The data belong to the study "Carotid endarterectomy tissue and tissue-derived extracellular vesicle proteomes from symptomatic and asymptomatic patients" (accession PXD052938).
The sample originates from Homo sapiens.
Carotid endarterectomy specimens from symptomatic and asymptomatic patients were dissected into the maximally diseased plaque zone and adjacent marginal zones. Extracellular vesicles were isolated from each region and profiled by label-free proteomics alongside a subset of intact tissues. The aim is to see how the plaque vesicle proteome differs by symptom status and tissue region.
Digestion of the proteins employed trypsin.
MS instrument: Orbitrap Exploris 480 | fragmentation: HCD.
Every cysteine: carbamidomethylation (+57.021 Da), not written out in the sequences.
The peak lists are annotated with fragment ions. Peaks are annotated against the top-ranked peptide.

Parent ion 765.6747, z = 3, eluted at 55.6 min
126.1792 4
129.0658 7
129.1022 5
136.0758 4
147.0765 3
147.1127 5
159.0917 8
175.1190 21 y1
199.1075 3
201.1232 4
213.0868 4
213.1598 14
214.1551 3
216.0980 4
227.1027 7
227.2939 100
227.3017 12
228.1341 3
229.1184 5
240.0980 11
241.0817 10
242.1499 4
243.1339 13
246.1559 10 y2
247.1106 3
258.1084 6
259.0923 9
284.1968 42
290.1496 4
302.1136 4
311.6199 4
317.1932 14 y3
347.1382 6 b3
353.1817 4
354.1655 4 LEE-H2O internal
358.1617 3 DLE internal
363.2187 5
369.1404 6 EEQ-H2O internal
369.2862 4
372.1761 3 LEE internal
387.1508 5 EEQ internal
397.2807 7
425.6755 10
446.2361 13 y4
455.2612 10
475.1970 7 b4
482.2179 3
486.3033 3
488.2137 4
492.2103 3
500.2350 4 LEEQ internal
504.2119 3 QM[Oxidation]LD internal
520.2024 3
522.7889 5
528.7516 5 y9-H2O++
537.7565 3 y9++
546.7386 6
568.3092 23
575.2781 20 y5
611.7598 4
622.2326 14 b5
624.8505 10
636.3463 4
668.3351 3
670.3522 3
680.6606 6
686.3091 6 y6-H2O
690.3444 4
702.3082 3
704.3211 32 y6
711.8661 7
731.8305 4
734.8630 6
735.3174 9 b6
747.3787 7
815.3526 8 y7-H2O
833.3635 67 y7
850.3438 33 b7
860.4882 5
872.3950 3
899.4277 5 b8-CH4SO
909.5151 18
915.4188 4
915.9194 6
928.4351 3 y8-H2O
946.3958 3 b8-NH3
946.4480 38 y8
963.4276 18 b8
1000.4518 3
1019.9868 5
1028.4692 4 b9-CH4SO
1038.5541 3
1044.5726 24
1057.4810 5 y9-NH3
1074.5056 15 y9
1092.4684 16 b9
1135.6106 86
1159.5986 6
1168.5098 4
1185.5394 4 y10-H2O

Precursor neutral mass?
The m/z less the proton mass (1.00728), all multiplied by 3, is 2294.002 Da.

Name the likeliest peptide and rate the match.
#1 M[Oxidation]AQQM[Oxidation]LDLEEQLEEEEAAR (prob. 99%)
Probably mixed in: VLALPEPSPAAPTLR/2 at m/z 766.45, with 213.1598 is b2; 284.1968 is b3; 397.2807 is b4; 486.3033 is y4; 909.5151 is y9; 1038.5541 is y10; 1135.6106 is y11